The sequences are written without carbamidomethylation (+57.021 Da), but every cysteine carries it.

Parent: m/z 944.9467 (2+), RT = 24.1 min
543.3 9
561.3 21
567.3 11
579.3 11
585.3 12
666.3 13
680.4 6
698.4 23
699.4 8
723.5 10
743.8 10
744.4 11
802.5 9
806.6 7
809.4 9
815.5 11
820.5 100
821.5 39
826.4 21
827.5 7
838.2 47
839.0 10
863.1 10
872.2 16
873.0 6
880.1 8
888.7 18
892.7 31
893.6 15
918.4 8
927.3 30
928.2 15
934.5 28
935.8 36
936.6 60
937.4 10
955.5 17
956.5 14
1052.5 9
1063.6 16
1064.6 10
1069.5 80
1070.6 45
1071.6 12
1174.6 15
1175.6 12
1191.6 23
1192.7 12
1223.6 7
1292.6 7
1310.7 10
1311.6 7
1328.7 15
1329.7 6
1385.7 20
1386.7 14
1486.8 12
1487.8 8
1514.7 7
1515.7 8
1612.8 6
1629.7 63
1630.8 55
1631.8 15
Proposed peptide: ITGMTGHQENPGSGFDLK
Est. probability: 99%
Competing matches: n/a
Modifications: none
Molecular formula: C80H125N23O28S
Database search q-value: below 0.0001
Identified fragments:
| m/z | ion |
|---|---|
| 820.5 | y8 |
| 1069.5 | b10 |
| 1629.7 | b16 |
| 1630.8 | b16 iso1 |
| 838.2 | y16++ |
| 1070.6 | b10 iso1 |
| 821.5 | y8 iso1 |
| 935.8 | precursor-H2O++ |
| 934.5 | y9 |
| 1191.6 | y11 |
| 698.4 | b7 |
| 561.3 | b6 |
| 826.4 | b8 |
| 1385.7 | y13 |
| 888.7 | y17++ |
| 955.5 | b9 |
| 872.2 | b17++ |
| 1063.6 | y10 |
| 1174.6 | y11-NH3 |
| 1328.7 | y12 |
| 1386.7 | y13 iso1 |
| 666.3 | y6 |
| 1175.6 | y11-NH3 iso1 |
| 1486.8 | y14 |
| 1192.7 | y11 iso1 |
| 579.3 | y5 |
| 815.5 | b16++ |
| 1310.7 | b13 |
| 1064.6 | y10 iso1 |
| 723.5 | y7 |
| 802.5 | y8-H2O |
| 809.4 | b8-NH3 |
| 543.3 | b6-H2O |
| 1052.5 | b10-NH3 |
| 1487.8 | y14 iso1 |
| 699.4 | b7 iso1 |
| 1515.7 | b15 iso1 |
| 1223.6 | b12 |
| 806.6 | b16-H2O++ |
| 827.5 | b8 iso1 |
| 1514.7 | b15 |
| 1292.6 | b13-H2O |
| 1612.8 | b16-NH3 |
| 1329.7 | y12 iso1 |
| 680.4 | b7-H2O |

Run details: The sample derives from Eubacterium limosum. Sample details: strain: ATCC 8486; material: cells; medium: defined medium with 50 mM proline betaine; treatment: growth substrate proline betaine. Protease: trypsin. Analysis was carried out on Orbitrap Fusion. Low-resolution MS/MS; allow 0.5 m/z on fragment masses.